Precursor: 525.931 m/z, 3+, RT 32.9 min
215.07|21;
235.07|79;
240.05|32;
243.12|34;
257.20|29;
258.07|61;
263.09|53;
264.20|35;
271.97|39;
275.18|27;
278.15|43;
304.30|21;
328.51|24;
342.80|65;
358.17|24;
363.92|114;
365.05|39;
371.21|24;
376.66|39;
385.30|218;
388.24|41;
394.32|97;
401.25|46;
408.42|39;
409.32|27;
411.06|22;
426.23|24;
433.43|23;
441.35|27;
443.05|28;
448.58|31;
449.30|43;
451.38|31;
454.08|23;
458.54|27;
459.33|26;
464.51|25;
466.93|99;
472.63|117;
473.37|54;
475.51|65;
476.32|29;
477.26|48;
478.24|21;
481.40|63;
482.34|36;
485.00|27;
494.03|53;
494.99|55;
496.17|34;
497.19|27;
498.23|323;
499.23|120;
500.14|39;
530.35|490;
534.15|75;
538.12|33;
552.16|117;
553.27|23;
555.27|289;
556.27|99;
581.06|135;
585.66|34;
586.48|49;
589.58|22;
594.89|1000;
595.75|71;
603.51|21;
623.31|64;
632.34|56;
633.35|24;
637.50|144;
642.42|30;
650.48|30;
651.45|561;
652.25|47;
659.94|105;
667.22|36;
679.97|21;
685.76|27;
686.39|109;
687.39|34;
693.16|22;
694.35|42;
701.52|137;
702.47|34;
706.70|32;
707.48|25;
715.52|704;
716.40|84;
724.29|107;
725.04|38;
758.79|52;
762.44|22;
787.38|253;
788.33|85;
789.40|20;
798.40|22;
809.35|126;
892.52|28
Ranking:
* RRIEEMEDELQK - high
PTMs: none
Formula: C64H110N20O24S
Theoretical neutral mass: 1574.7723 Da
Bond coverage: 7 of 11
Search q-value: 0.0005
Protein match: Transport and Golgi organization protein 1 homolog (MIA3, Q5JRA6)
Species: Homo sapiens
Residues whose order the peaks leave open: R1-I3, E5-E7
Matched peaks: 275.18 y2; 388.24 y3; 426.23 b3; 472.63 b7^2; 530.35 b8^2; 555.27 b4; 556.27 b4+i; 594.89 b9^2; 651.45 b10^2; 701.52 y11-18^2; 715.52 b11^2

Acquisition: The specimen is from Homo sapiens. Sample details: extract: chromatin immunoprecipitation, on-bead tryptic digest. The enzyme used for digestion was trypsin. MS/MS on LTQ Orbitrap Velos, fragmentation by CID. Fragment m/z values are accurate only to about 0.5.